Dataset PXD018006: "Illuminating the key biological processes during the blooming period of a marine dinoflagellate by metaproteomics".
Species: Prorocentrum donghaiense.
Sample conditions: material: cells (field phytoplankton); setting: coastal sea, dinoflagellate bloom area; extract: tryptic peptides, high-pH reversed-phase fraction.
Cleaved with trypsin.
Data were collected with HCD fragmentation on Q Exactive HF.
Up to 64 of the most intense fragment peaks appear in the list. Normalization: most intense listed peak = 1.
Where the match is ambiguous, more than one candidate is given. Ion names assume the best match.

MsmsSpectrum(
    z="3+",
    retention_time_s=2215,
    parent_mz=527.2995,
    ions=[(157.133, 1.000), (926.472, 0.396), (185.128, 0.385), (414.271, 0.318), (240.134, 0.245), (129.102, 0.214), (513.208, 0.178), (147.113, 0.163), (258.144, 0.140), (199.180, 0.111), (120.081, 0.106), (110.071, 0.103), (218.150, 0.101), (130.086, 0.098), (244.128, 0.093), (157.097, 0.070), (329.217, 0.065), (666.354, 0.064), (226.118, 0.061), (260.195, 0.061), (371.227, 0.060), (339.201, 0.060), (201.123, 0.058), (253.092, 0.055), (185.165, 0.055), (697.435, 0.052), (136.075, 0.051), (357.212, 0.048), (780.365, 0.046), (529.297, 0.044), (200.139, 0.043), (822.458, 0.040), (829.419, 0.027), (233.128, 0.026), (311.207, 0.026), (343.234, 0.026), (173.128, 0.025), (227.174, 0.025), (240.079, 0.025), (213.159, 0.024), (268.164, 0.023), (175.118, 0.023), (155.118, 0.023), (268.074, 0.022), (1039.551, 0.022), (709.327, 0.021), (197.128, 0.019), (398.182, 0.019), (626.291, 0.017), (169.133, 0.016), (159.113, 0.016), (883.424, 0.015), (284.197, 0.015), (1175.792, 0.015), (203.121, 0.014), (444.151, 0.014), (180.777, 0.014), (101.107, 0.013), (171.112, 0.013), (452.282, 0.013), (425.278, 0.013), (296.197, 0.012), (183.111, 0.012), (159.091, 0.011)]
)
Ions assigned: y1 147.113, y2 218.150, y3^2 159.113, y4 414.271, y5 529.297, y6 666.354, y7 829.419, y8 926.472, y9 1039.551, b2 185.128, b3 284.197, y1-H2O 129.102, y1-NH3 130.086, y2-H2O 200.139, y2-NH3 201.123, a2 157.133, int(VG) 157.097, int(PV-CO) 169.133, int(VA) 171.112, int(IV-CO) 185.165, int(PV) 197.128, int(LL-CO) 199.180, int(IV) 213.159, int(VGS-H2O) 226.118, int(LL) 227.174, int(GSL-H2O) 240.134, int(VGS) 244.128, int(HD) 253.092, int(GSL) 258.144, int(PVA) 268.164, int(IVGS) 357.212, int(GSLL) 371.227, int(PYH) 398.182, int(PYHD) 513.208, int(PYHDPV) 709.327, K immonium 101.107, H immonium 110.071, Y immonium 136.075
Top hit: AIVGSLLPYHDPVAK (50%); ALVGSLLPYHDPVAK (50%)
Observed mass: 1578.877 Da